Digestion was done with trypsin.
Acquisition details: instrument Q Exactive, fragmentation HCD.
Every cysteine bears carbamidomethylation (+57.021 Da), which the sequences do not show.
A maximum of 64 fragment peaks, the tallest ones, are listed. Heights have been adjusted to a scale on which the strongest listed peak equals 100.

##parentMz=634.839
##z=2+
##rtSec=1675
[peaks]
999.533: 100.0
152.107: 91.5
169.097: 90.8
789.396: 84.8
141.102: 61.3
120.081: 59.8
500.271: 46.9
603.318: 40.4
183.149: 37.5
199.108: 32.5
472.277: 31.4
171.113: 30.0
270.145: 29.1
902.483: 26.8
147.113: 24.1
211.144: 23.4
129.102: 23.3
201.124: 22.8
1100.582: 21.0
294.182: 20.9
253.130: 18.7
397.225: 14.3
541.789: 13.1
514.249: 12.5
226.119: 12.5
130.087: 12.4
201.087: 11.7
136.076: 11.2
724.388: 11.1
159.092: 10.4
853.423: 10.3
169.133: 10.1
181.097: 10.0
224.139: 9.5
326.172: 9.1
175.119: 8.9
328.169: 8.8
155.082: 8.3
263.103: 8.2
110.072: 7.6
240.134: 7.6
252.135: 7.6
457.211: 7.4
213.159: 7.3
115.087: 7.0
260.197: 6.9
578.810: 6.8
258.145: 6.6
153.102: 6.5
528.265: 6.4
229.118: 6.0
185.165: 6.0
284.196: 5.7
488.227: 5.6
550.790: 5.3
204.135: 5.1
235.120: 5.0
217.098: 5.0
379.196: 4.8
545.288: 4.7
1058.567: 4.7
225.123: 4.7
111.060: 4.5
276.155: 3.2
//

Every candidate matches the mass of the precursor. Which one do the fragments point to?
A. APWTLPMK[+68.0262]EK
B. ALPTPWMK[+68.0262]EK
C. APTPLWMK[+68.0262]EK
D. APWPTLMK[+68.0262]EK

Candidate C.

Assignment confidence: almost certain, 99%
Peak identities: 129.102 is y1-18, 130.087 is y1-17, 141.102 is a2, 147.113 is y1, 159.092 is W immonium, 169.097 is b2, 171.113 is internal PT-28, 181.097 is internal PT-18, 183.149 is internal PL-28, 199.108 is internal PT, 211.144 is internal PL, 252.135 is b3-18, 258.145 is y2-18, 270.145 is b3, 276.155 is y2, 326.172 is internal K[+68.0262]E, 328.169 is internal MK[+68.0262], 397.225 is internal PLW, 457.211 is internal MK[+68.0262]E, 472.277 is y3, 500.271 is y7^2, 514.249 is internal WMK[+68.0262], 528.265 is internal PLWM, 541.789 is y8-18^2, 550.790 is y8^2, 603.318 is y4, 724.388 is internal PLWMK[+68.0262], 789.396 is y5, 853.423 is internal PLWMK[+68.0262]E, 902.483 is y6, 999.533 is y7, 1100.582 is y8